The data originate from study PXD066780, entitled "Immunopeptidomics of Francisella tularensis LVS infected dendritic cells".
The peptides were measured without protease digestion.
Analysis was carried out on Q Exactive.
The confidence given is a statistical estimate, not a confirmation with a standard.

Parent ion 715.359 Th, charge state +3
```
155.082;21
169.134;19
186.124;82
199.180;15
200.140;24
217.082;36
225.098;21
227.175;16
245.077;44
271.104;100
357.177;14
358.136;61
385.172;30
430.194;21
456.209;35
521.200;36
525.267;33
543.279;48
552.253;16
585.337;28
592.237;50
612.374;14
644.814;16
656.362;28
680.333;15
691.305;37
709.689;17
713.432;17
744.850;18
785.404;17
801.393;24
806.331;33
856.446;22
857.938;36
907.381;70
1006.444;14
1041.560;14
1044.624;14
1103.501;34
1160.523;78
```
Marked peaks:
y_2 +HD	271.104
y_3 +S	358.136
y_4 +Y	521.200
y_5 +A	592.237
y_6 +V	691.305
y_7 +D	806.331
y_8 +T	907.381
y_9 +V	1006.444
y_10 +P	1103.501
y_10^2	552.253
y_11 +G	1160.523
y_12^2 +K	644.814
y_13^2 +A	680.333
y_14^2 +E	744.850
y_15^2 +L	801.393
y_16^2 +L	857.938
b_2 +DE	245.077
b_4 +GK	430.194
b_5 +L	543.279
b_6 +L	656.362
b_7 +E	785.404
b_8 +A	856.446
b_10 +KG	1041.560
b_5-18	525.267
a_2	217.082
int GP	155.082
int GK	186.124
int LL-28	199.180
int AK	200.140
int SH	225.098
int LL	227.175
Suggested sequence: DEGKLLEAKGPVTDVAYSHD
Estimated confidence: 0.99
Mods: none | Explained intensity: 85% | Cleavages seen: 16 of 19 | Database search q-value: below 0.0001 | Taxon: Mus musculus | Precursor neutral mass: 2143.055 Da | Residues the ladder does not order: D1-E2, G3-K4, H19-D20